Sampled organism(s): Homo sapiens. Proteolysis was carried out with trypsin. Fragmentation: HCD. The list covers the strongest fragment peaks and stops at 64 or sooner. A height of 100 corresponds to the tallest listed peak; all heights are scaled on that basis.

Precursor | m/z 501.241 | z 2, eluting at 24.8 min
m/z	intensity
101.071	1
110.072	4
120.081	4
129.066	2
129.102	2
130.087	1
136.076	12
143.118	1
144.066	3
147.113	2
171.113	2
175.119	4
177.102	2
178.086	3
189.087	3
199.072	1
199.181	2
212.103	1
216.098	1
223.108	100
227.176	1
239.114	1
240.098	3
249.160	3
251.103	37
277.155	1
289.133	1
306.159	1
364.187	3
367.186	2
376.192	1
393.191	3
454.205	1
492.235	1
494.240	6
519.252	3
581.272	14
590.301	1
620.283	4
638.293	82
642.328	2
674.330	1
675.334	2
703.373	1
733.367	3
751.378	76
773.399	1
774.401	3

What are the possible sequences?
SYLGSTSMR
Match confidence: 99%

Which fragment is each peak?
175.119: y(1)
306.159: y(2)
393.191: y(3)
494.240: y(4)
581.272: y(5)
638.293: y(6)
751.378: y(7)
376.192: y(7)^2
251.103: b(2)
364.187: b(3)
289.133: y(2)-NH3
620.283: y(6)-H2O
733.367: y(7)-H2O
367.186: y(7)-H2O^2
223.108: a(2)
492.235: parent-H2O^2
143.118: int. LG-CO
171.113: int. LG
189.087: int. ST
249.160: int. YL-CO
277.155: int. YL
136.076: imm Y

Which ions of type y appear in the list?
y1, y2, y3, y4, y5, y6 and y7.

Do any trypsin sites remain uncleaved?
None were missed.

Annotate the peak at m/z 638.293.
The peak at m/z 638.293 is y(6): the last 6 residues (GSTSMR), charge 1+.